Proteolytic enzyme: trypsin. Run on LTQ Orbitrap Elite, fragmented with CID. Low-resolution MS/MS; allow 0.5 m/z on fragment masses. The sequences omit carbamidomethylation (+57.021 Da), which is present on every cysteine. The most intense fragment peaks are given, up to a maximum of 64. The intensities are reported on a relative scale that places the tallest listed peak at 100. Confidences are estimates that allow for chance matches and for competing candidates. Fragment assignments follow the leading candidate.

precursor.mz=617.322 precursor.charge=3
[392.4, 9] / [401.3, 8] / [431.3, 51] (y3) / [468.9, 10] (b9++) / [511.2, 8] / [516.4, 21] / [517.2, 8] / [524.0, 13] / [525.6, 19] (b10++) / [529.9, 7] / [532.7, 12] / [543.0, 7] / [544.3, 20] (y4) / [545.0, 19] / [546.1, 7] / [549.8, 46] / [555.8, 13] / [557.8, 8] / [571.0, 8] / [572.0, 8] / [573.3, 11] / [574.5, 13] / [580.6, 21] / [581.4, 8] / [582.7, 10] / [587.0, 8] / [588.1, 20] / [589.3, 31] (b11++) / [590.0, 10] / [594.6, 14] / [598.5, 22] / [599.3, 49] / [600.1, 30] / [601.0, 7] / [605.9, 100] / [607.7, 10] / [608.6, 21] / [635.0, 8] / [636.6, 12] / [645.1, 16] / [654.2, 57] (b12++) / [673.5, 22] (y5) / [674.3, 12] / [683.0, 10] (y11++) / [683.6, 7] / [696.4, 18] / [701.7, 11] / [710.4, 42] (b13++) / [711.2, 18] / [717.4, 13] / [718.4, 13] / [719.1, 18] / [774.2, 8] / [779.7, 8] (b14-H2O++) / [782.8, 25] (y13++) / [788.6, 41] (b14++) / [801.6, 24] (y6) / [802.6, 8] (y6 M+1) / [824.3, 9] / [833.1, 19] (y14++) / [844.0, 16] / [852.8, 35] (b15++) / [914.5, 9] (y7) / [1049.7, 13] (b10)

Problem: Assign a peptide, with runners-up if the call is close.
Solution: ANTQAAEHILQEIRQQ
Chance of being right: 0.99

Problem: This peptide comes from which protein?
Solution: 3-hydroxy-3-methylglutaryl coenzyme A reductase (mvaA, A0A0D6GTK5), residues 410 to 425.

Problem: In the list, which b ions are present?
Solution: b9, b10, b11, b12, b13, b14 and b15.

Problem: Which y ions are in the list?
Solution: y3, y4, y5, y6, y7, y11, y13 and y14.

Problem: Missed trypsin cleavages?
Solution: The number of missed sites is 1: after R14.